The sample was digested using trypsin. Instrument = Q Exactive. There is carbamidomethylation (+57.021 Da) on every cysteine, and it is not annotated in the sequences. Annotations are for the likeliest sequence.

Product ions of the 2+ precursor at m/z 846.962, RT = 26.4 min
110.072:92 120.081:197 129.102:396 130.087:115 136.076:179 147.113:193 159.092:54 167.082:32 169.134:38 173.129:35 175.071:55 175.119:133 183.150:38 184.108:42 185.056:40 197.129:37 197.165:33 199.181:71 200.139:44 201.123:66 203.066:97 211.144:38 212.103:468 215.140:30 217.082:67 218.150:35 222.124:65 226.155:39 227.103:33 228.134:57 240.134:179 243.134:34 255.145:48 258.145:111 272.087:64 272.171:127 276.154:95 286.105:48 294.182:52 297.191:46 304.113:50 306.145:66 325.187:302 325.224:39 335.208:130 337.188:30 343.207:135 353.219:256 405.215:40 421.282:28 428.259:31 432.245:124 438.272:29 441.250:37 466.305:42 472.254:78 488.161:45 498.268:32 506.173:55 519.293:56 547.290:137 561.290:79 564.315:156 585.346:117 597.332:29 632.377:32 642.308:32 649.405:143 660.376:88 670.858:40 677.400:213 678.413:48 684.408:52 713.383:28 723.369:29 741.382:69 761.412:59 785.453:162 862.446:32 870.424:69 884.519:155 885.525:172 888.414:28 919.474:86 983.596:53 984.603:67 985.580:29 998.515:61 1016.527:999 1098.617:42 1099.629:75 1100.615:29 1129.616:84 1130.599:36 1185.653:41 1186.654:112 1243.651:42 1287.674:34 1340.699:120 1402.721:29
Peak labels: 147.11: y1 +K | 276.15: y2 +E | 432.25: y4 +GV | 561.29: y5 +E | 761.41: y7 +SI | 862.45: y8 +T | 919.47: y9 +G | 1016.53: y10 +P | 1129.62: y11 +L | 1243.65: y12 +N | 1340.70: y13 +P | 670.86: y13++ | 240.13: b2 +[-17.0265]-QK | 353.22: b3 +L | 564.32: b5 +PN | 677.40: b6 +L | 129.10: y1-H2O | 130.09: y1-NH3 | 258.15: y2-H2O | 998.52: y10-H2O | 222.12: b2-H2O | 335.21: b3-H2O | 547.29: b5-NH3 | 660.38: b6-NH3 | 325.22: a3 | 649.41: a6 | 325.19: internal-LPN | 438.27: internal-LPNL
ID: [-17.0265]-QKLPNLPGTSIEGVEK
Conf.: very high
Other contenders: none
PTMs: cyclisation to pyroglutamate on the N-terminus
Backbone bonds with an ion: 12 of 15
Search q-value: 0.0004
Stretches of unproven order: Q1-K2, S10-I11, G13-V14